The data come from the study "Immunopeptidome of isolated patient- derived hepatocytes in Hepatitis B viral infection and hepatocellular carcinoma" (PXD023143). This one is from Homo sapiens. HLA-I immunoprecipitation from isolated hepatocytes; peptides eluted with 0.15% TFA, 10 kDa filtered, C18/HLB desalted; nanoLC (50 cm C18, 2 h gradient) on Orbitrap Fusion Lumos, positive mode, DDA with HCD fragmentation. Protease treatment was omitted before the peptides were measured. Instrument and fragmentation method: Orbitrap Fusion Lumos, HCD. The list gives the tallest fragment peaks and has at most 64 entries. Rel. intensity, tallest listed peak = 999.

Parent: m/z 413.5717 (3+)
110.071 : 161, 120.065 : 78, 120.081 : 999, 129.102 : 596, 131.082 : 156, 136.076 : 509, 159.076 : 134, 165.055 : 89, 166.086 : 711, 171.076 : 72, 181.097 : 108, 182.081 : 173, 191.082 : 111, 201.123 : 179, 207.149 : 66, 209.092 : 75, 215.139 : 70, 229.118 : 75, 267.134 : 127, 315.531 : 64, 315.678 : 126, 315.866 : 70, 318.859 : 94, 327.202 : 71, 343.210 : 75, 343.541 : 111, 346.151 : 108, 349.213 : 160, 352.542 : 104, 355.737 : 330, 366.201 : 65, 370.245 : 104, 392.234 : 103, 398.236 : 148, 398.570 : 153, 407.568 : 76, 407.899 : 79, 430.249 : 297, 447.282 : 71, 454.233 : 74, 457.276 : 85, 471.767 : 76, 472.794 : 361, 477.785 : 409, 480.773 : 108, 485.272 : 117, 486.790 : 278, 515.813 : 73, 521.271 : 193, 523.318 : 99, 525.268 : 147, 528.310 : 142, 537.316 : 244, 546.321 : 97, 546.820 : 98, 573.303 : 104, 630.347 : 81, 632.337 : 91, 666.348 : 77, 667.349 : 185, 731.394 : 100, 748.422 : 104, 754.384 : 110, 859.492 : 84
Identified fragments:
- imm H, 110.071
- imm F, 120.081
- y1, 166.086
- a2, 181.097
- b2-H2O, 191.082
- b2, 209.092
- internal IT, 215.139
- y2, 267.134
- b5++, 315.678
- b3, 346.151
- b6++, 366.201
- prec-H2O+++, 407.568
- prec-NH3+++, 407.899
- b7++, 430.249
- y7++, 447.282
- b8-H2O++, 477.785
- b8++, 486.790
- y8++, 515.813
- b9-H2O++, 528.310
- b9++, 537.316
- b5, 630.347
- b6, 731.394
- b7, 859.492
Proposed sequence: (pyro)-QPHRKTKITF
Estimated probability: 0.99
PTMs: cyclisation to pyroglutamate on the N-terminus | Calculated mass: 1237.6931 Da | Precursor mass error: +0.1 ppm | Share of listed intensity explained: 44% | Bonds covered: 7 of 9 | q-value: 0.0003 | Precursor neutral mass: 1237.693 Da | Residues the ladder does not order: Q1-P2, R4-K5